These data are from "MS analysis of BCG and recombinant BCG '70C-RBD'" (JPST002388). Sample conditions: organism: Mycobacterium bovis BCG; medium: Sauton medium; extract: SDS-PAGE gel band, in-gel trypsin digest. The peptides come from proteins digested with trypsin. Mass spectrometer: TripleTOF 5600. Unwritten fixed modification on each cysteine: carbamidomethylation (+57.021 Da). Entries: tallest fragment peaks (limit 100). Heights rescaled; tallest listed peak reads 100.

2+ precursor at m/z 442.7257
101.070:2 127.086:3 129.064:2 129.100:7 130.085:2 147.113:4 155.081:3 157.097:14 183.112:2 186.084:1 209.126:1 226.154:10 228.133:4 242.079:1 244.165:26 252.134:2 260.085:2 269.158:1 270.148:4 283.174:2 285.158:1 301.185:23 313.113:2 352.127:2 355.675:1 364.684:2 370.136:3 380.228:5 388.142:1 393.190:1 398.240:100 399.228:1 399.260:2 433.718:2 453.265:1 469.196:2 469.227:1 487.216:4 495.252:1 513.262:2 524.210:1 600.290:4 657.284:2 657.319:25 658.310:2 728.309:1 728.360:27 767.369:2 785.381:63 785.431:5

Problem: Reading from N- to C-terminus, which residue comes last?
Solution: K (lysine).

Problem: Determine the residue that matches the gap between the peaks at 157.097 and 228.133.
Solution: A residue mass of 71.037, that of alanine (A), matches the observed gap of 71.036.

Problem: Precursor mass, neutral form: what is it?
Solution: 883.437 Da [(m/z − 1.00728) × 2].

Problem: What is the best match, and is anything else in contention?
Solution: VGAGSDPGPK - firm

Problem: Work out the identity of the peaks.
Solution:
* 101.07 = int. GA-CO
* 127.09 = int. PG-CO
* 129.06 = int. GA
* 129.10 = a2
* 130.09 = y1-NH3
* 147.11 = y1
* 155.08 = int. PG
* 157.10 = b2
* 226.15 = y2-H2O
* 228.13 = b3
* 244.17 = y2
* 252.13 = int. PGP
* 283.17 = y3-H2O
* 285.16 = b4
* 301.19 = y3
* 355.68 = y8-H2O^2
* 364.68 = y8^2
* 380.23 = y4-H2O
* 393.19 = y9^2
* 398.24 = y4
* 433.72 = precursor-H2O^2
* 469.20 = b6-H2O
* 487.22 = b6
* 495.25 = y5-H2O
* 513.26 = y5
* 600.29 = y6
* 657.32 = y7
* 728.36 = y8
* 767.37 = y9-H2O
* 785.38 = y9

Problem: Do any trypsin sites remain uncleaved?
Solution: Missed cleavages: none.